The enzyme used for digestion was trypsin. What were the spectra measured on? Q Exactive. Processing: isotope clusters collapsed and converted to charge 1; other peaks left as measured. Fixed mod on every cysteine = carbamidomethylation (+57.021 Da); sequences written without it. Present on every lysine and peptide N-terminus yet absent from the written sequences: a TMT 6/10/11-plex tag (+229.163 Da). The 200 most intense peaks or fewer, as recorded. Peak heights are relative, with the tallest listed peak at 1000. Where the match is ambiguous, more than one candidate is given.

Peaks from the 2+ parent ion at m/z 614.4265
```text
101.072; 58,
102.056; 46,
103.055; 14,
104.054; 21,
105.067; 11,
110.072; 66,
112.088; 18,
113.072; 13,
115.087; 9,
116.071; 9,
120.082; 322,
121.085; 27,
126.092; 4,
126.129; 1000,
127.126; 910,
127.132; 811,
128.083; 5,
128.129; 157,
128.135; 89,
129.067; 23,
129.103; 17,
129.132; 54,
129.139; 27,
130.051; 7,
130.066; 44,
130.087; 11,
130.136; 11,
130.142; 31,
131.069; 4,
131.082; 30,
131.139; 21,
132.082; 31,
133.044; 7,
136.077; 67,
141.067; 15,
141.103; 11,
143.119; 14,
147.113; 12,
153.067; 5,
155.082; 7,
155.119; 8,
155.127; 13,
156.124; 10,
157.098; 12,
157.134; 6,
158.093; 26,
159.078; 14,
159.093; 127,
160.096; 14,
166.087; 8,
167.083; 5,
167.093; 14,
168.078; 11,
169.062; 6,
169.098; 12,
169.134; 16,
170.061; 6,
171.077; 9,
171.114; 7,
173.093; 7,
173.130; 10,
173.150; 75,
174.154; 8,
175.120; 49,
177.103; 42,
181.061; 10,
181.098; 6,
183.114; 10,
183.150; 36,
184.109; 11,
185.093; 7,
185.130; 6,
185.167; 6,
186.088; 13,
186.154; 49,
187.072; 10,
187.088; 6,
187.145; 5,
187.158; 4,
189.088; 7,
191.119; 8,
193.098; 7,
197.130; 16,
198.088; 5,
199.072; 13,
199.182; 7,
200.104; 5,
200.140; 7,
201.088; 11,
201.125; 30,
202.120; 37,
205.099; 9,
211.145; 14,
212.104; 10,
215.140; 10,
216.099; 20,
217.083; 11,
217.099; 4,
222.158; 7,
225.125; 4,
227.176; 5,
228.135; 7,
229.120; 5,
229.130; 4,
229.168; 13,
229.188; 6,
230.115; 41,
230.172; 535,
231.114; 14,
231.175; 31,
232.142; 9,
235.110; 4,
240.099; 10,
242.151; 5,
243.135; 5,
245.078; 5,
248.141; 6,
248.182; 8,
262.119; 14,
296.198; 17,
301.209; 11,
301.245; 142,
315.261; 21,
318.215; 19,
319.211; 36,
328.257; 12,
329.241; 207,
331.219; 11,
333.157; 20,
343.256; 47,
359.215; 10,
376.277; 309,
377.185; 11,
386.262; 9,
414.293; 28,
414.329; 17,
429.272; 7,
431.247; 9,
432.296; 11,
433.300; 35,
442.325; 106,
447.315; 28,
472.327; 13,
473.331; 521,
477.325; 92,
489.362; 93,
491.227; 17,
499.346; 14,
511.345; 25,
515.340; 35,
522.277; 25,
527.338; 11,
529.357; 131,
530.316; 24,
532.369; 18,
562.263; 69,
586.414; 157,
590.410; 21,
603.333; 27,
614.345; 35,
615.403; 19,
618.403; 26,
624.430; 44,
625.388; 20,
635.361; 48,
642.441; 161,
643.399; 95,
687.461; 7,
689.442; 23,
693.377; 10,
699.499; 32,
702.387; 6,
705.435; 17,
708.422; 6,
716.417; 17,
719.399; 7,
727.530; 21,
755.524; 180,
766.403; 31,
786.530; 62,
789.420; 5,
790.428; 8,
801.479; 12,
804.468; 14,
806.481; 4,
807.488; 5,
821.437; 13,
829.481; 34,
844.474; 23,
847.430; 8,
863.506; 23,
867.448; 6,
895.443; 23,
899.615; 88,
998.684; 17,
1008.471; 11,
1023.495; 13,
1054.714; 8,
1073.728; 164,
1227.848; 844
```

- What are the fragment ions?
  376.277 = y1 | 473.331 = y2 | 586.414 = y3 | 699.499 = y4 | 786.530 = y5 | 899.615 = y6 | 329.241 = b1 | 442.325 = b2 | 529.357 = b3 | 642.441 = b4 | 755.524 = b5 | 511.345 = b3-H2O | 624.430 = b4-H2O | 301.245 = a1 | 414.329 = a2 | 727.530 = a5 | 1227.848 = p | 230.172 = whole tag | 126.129 = reporter | 127.126 = reporter | 127.132 = reporter | 128.129 = reporter | 128.135 = reporter | 129.132 = reporter | 129.139 = reporter | 130.136 = reporter | 130.142 = reporter | 131.139 = reporter | 231.175 = whole tag 13C

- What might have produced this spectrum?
  VLSLLPK
ID confidence: 99%

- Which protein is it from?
  GTPase Era (era, Q0K8N4), residues 121 to 127.